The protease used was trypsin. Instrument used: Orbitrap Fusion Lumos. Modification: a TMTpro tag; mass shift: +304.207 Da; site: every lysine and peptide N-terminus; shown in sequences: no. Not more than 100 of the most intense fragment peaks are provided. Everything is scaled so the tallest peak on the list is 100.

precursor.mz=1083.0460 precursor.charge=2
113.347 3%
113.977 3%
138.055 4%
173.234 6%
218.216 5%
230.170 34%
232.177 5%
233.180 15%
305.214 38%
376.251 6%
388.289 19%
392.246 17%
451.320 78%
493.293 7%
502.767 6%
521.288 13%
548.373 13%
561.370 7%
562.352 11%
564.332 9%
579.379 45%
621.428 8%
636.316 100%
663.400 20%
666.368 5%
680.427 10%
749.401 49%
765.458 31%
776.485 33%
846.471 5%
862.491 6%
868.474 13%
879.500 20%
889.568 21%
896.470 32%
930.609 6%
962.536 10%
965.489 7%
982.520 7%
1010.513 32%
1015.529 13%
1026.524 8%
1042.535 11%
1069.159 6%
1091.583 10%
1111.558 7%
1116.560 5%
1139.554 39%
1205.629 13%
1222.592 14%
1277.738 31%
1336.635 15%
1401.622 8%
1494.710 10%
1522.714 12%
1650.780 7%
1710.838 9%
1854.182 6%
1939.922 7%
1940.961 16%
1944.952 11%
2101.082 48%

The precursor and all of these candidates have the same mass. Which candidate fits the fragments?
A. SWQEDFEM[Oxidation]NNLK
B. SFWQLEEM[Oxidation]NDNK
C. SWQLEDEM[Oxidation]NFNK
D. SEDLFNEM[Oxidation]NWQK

Answer D: SEDLFNEM[Oxidation]NWQK. b and y ions matched in the spectrum: 2 for A, 2 for B, 2 for C and 11 for D.

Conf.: secure, 99%
Ion assignments:
305.21 cleaved tag
392.25 b1
451.32 y1
493.29 a2
521.29 b2
561.37 y2-H2O
562.35 y2-NH3
579.38 y2
636.32 b3
749.40 b4
765.46 y3
868.47 a5
879.50 y4
896.47 b5
962.54 y5-CH4SO
982.52 a6
1010.51 b6
1091.58 y6-CH4SO
1111.56 a7
1139.55 b7
1205.63 y7-CH4SO
1222.59 b8-CH4SO
1336.64 b9-CH4SO
1522.71 b10-CH4SO
1650.78 b11-CH4SO